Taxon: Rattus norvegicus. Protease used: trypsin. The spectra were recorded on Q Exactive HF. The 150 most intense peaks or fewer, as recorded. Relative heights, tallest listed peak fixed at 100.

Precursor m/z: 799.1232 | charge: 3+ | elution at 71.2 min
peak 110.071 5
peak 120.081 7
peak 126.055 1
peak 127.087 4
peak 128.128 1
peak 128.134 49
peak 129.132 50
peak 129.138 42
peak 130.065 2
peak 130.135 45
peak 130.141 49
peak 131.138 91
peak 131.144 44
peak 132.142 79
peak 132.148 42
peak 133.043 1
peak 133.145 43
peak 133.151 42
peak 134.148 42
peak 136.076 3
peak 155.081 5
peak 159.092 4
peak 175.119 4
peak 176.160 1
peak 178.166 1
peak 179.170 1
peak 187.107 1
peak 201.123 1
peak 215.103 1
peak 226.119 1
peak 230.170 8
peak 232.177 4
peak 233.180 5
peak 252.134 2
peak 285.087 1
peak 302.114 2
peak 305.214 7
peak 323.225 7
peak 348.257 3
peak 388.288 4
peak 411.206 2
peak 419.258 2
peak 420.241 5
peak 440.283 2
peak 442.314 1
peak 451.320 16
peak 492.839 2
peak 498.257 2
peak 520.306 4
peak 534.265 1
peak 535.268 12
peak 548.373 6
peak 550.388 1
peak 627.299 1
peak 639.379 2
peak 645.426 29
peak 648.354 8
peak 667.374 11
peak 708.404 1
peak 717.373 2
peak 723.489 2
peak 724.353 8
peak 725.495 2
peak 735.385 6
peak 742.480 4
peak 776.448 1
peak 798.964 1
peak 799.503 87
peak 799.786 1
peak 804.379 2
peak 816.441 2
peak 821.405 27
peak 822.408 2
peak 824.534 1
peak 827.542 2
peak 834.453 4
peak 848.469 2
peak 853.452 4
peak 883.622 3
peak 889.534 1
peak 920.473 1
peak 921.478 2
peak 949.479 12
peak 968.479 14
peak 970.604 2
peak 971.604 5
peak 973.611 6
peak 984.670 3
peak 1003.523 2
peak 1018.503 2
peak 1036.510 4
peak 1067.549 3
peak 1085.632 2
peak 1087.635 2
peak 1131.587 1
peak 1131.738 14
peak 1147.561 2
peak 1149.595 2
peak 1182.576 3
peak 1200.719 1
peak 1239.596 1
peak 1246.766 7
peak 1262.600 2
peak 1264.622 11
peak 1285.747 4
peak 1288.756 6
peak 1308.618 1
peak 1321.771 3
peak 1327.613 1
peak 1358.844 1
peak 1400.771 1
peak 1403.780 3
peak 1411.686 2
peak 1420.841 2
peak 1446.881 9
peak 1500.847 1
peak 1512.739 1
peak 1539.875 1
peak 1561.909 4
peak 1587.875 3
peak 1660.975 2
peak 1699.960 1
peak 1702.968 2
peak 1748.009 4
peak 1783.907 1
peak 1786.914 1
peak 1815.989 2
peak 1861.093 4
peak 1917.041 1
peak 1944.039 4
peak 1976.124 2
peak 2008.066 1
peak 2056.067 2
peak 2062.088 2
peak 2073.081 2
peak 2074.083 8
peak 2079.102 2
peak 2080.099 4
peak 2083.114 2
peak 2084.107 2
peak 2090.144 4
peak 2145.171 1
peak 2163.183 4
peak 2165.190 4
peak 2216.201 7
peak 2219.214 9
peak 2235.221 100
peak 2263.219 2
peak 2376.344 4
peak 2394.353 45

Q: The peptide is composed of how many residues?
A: It has 13 residues.

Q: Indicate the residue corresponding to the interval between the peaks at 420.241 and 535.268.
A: Subtraction gives 115.027, which matches the residue mass of aspartate (D) (115.027).

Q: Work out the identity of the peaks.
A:
- 451.320: y(1)
- 883.622: y(2)
- 442.314: y(2)++
- 984.670: y(3)
- 492.839: y(3)++
- 1131.738: y(4)
- 1246.766: y(5)
- 1446.881: y(7)
- 1561.909: y(8)
- 1660.975: y(9)
- 1748.009: y(10)
- 1861.093: y(11)
- 1976.124: y(12)
- 420.241: b(1)
- 535.268: b(2)
- 648.354: b(3)
- 735.385: b(4)
- 834.453: b(5)
- 949.479: b(6)
- 1036.510: b(7)
- 1149.595: b(8)
- 1264.622: b(9)
- 1411.686: b(10)
- 1512.739: b(11)
- 717.373: b(4)-H2O
- 816.441: b(5)-H2O
- 1018.503: b(7)-H2O
- 1131.587: b(8)-H2O
- 120.081: F immonium
- 305.214: tag ion
- 128.128: reporter ion
- 128.134: reporter ion
- 129.132: reporter ion
- 129.138: reporter ion
- 130.135: reporter ion
- 130.141: reporter ion
- 131.138: reporter ion
- 131.144: reporter ion
- 132.142: reporter ion
- 132.148: reporter ion
- 133.145: reporter ion
- 133.151: reporter ion
- 134.148: reporter ion

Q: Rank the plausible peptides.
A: [TMTpro]-DDISVDSLDFTK[TMTpro]K[TMTpro]
Certainty: firm, 99%
Runners-up: n/a
Another precursor seems to contribute: [TMTpro]-NTFWDVDGSM[Oxidation]VPPEWHR (3+, m/z 798.38): y(1) 175.119, y(3) 498.257, b(2) 520.306, y(4) 627.299, b(3) 667.374, y(5) 724.353, y(6) 821.405, b(4) 853.452, y(7) 920.473, b(5) 968.479, b(6) 1067.549, b(7) 1182.576, b(8) 1239.596